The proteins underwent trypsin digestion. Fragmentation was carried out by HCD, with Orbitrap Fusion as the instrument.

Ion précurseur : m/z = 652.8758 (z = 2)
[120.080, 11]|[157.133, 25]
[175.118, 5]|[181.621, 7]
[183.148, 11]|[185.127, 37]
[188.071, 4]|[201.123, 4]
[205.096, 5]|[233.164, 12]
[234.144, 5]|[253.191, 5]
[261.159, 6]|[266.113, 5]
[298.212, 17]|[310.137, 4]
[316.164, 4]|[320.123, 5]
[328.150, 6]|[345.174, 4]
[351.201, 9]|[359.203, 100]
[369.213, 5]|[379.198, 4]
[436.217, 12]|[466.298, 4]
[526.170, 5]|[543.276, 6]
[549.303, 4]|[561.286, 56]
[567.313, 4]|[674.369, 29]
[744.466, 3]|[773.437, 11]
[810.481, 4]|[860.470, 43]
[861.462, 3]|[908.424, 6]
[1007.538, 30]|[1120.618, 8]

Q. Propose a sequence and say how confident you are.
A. ALLFSVLPTESK
Confidence: 0.99
Not ruled out: n/a

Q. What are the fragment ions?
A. imm. F 120.08, a2 157.13, b2 185.13, internal LF-CO 233.16, y2 234.14, internal LF 261.16, b3 298.21, internal PTE-H2O 310.14, internal PTE 328.15, y3-H2O 345.17, y5-H2O 543.28, y5 561.29, y6 674.37, b7 744.47, y7 773.44, y8 860.47, y9 1007.54, y10 1120.62

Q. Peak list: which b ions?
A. b2, b3 and b7.

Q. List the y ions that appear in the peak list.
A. y2, y5, y6, y7, y8, y9 and y10.